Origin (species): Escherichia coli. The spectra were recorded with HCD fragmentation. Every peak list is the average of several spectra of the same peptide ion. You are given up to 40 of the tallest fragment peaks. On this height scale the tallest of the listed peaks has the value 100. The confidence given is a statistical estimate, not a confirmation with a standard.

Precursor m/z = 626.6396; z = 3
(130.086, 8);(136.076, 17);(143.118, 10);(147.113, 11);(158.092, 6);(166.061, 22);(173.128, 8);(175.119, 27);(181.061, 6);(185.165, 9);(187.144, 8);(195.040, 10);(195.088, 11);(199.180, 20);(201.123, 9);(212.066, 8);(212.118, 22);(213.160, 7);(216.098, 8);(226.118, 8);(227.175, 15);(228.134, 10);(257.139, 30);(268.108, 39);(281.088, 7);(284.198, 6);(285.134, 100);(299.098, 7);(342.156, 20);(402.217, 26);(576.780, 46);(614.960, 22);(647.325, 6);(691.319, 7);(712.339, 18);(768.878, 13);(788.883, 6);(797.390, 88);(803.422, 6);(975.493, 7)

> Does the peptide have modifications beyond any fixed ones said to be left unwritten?
No reportable modification.

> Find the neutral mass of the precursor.
Computed: 1876.897 Da. Method: (m/z − 1.00728) × 3.

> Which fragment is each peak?
136.076 -> imm. Y, 158.092 -> y1-NH3, 175.119 -> y1, 195.088 -> internal-HG, 228.134 -> internal-GLG, 257.139 -> a2, 285.134 -> b2, 342.156 -> b3, 402.217 -> y6++, 576.780 -> y9++, 647.325 -> y5, 712.339 -> y12++, 768.878 -> y13++, 788.883 -> y14-NH3++, 797.390 -> b8, 803.422 -> y6

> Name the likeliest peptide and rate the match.
1) FHGLGVDAYDRQTWGR (confidence 0.99)

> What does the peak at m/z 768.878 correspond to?
You are looking at y13++ at m/z 768.878, which corresponds to the last 13 residues (LGVDAYDRQTWGR), charge 2+.

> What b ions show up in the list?
b2, b3 and b8.